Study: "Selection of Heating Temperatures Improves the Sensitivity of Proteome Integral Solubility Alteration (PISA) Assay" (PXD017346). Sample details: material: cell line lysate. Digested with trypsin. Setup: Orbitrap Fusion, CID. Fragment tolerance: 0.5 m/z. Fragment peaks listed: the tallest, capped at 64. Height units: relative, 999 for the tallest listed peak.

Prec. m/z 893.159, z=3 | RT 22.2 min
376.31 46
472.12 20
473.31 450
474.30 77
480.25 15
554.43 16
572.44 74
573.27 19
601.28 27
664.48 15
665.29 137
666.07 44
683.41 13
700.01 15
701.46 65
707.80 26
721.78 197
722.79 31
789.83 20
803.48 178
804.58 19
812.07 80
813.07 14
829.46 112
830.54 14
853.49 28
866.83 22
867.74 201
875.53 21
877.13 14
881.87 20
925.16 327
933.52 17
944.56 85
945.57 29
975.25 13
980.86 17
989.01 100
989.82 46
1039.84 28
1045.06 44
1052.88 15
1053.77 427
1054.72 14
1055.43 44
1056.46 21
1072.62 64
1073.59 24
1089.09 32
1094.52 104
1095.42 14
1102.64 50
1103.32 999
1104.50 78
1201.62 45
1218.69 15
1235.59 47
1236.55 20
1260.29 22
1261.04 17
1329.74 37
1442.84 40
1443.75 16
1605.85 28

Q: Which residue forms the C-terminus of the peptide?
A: K, that is, lysine.

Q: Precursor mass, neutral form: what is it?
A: Computed: 2676.455 Da. Method: (m/z − 1.00728) × 3.

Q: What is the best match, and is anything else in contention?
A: (+229.16)-K(+229.16)NEELEQLYQDQEVPK(+229.16)
Chance of being right: 0.99

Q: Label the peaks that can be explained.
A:
m/z 376.31: y1
m/z 473.31: y2
m/z 474.30: y2+i
m/z 572.44: y3
m/z 573.27: y3+i
m/z 601.28: b6^2
m/z 665.29: b7^2
m/z 721.78: b8^2
m/z 803.48: b9^2 or y11^2
m/z 829.46: y5
m/z 867.74: b10^2
m/z 925.16: b11^2
m/z 944.56: y6
m/z 945.57: y6+i
m/z 989.01: y14^2 or b12^2
m/z 1053.77: b13^2
m/z 1094.52: b14-NH3^2 or b14-H2O^2
m/z 1103.32: b14^2
m/z 1201.62: b6
m/z 1235.59: y8
m/z 1236.55: y8+i
m/z 1329.74: b7
m/z 1442.84: b8
m/z 1443.75: b8+i

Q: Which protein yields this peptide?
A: Pyridoxine-5'-phosphate oxidase (PNPO, Q9NVS9), residues 187 to 202.

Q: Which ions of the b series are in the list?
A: b6, b7, b8, b10, b11, b13 and b14.